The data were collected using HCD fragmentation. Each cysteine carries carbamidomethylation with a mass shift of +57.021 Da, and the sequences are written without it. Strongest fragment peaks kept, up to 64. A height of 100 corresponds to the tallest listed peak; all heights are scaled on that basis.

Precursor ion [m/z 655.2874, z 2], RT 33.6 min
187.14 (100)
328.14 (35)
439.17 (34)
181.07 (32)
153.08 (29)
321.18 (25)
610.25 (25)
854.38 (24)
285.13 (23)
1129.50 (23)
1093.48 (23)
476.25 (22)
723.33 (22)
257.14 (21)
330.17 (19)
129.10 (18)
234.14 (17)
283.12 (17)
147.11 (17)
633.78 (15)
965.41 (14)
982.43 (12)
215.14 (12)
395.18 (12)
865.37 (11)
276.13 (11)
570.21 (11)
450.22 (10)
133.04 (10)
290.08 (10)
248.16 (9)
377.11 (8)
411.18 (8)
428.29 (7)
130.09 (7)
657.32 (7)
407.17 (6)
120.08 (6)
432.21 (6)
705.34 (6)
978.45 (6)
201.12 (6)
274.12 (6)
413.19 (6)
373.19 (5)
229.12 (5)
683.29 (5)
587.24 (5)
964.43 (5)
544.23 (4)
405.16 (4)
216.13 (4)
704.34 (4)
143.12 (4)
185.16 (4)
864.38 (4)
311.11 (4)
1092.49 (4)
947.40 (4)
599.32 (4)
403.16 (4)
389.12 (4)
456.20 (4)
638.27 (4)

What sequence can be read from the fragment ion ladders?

The 2+ precursor ion, m/z 655.2874, has neutral mass 1308.560 Da.

y ions, from the C-terminus, starting at water plus a proton (19.018):
y1 147.11: +128.09 = K
y2 234.14: +87.03 = S
y3 321.18: +87.04 = S
y4 450.22: +129.04 = E
y5 610.25: +160.03 = C(+57.02)
y6 723.33: +113.08 = L/I
y7 854.38: +131.05 = M
y8 982.43: +128.05 = Q
y9 1129.50: +147.07 = F
Final y -> MH+: 180.07 = H with the terminal +43.01

Take a proton (1.007) as the start and read the b series from the N-terminus:
b1 181.07: +180.06 = H with the terminal +43.01
b2 328.14: +147.07 = F
b3 456.20: +128.06 = Q
b4 587.24: +131.04 = M

Calculated mass 1308.559 Da; matched peptide (+43.01)-HFQMLCESSK. The ladders do not distinguish L from I.

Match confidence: confident, 99%
Peak annotations: 147.11 = y1, 234.14 = y2, 321.18 = y3, 450.22 = y4, 610.25 = y5, 723.33 = y6, 854.38 = y7, 982.43 = y8, 1129.50 = y9, 181.07 = b1, 328.14 = b2, 456.20 = b3, 587.24 = b4, 129.10 = y1-H2O, 130.09 = y1-NH3, 216.13 = y2-H2O, 432.21 = y4-H2O, 964.43 = y8-H2O, 965.41 = y8-NH3, 439.17 = b3-NH3, 570.21 = b4-NH3, 683.29 = b5-NH3, 153.08 = a1, 274.12 = int. LC, 276.13 = int. FQ, 290.08 = int. CE, 373.19 = int. QML, 377.11 = int. CES, 403.16 = int. LCE, 405.16 = int. MLC, 407.17 = int. FQM, 120.08 = imm F, 133.04 = imm C(cam)